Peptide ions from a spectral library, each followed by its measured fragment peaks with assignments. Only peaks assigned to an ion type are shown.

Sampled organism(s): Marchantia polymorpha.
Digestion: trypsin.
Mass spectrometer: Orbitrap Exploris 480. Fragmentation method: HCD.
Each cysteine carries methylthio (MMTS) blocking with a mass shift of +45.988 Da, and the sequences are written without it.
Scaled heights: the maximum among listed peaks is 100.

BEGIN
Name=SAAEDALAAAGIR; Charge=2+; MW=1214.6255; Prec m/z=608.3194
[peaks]
> 131.081(54) a2
> 143.081(5) int. AA
> 158.092(3) y1-NH3
> 159.076(88) b2
> 173.092(13) int. AE-CO
> 175.119(20) y1
> 185.128(3) int. AL
> 187.071(3) int. DA
> 201.087(26) int. AE
> 212.102(7) b3-H2O
> 230.113(36) b3
> 245.077(6) int. ED
> 256.165(3) int. ALA
> 272.124(4) int. AAE
> 298.103(5) int. AED-H2O
> 300.154(4) int. DAL
> 316.113(28) int. AED
> 328.197(5) y3-NH3
> 331.160(4) a4
> 341.145(3) b4-H2O
> 345.224(12) y3
> 359.155(9) b4
> 371.193(3) int. DALA
> 387.150(11) int. AAED
> 399.234(6) y4-NH3
> 416.261(20) y4
> 456.171(11) b5-H2O
> 470.270(3) y5-NH3
> 474.182(5) b5
> 487.298(44) y5
> 527.208(8) b6-H2O
> 545.219(5) b6
> 558.335(100) y6
> 671.419(74) y7
> 742.456(60) y8
> 857.482(97) y9
> 968.514(8) y10-H2O
> 986.525(53) y10
> 1057.562(37) y11
END
Confidence: confident

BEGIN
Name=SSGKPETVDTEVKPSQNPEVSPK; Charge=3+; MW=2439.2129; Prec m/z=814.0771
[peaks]
> 129.102(100) y1-H2O
> 147.076(2) a2
> 147.112(4) y1
> 175.071(2) b2
> 186.123(43) int. GK
> 214.082(2) b3-H2O
> 226.154(4) y2-H2O
> 227.102(5) int. PE
> 228.170(4) int. VK
> 231.097(2) int. ET
> 244.165(19) y2
> 273.155(5) int. SGK
> 328.150(5) int. PET
> 331.197(15) y3
> 342.177(6) b4-H2O
> 360.187(6) b4
> 430.264(5) y4
> 445.191(2) int. ETVD
> 492.735(2) b10-H2O^2+
> 501.739(2) b10^2+
> 541.776(7) y10^2+
> 586.282(2) b6
> 605.823(8) y11^2+
> 653.286(2) int. PSQNPE
> 655.361(2) y12^2+
> 656.361(11) y6
> 770.402(8) y7
> 786.399(5) b8
> 827.913(2) y15^2+
> 880.453(2) y8-H2O
> 892.938(2) b17^2+
> 898.461(2) y8
> 901.425(6) b9
> 927.975(3) y17^2+
> 967.482(3) y9-H2O
> 984.466(2) b10-H2O
> 985.491(6) y9
> 1002.475(2) b10
> 1005.981(2) b19^2+
> 1032.015(3) y19-H2O^2+
> 1032.517(4) y19-NH3^2+
> 1041.021(29) y19^2+
> 1064.535(2) y10-H2O
> 1082.545(59) y10
> 1113.503(2) b11-H2O
> 1131.513(10) b11
> 1210.640(11) y11
> 1230.581(10) b12
> 1309.711(4) y12
> 1539.798(2) y14
> 1654.828(2) y15
END
Confidence: confident

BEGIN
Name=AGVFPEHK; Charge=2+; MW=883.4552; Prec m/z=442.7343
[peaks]
> 120.081(76) Imm-F
> 129.066(13) b2
> 129.102(28) y1-H2O
> 130.086(8) y1-NH3
> 147.113(11) y1
> 157.097(7) int. GV
> 199.107(2) int. PE-CO
> 200.139(5) a3
> 217.133(4) int. FP-CO
> 219.149(20) int. VF-CO
> 227.102(4) int. PE
> 228.134(30) b3
> 239.114(2) int. EH-CO
> 245.128(3) int. FP
> 246.631(3) y4-H2O^2+
> 247.144(5) int. VF
> 249.098(5) int. EH-H2O
> 255.637(8) y4^2+
> 266.161(24) y2-H2O
> 267.108(9) int. EH
> 284.171(64) y2
> 329.171(17) y5^2+
> 346.151(2) int. PEH-H2O
> 364.161(19) int. PEH
> 374.171(3) int. FPE
> 395.203(9) y3-H2O
> 407.216(3) y7^2+
> 413.214(9) y3
> 492.256(11) y4-H2O
> 510.266(100) y4
> 511.228(9) int. FPEH
> 639.324(12) y5-H2O
> 657.335(62) y5
> 756.403(6) y6
> 813.425(11) y7
END
Confidence: confident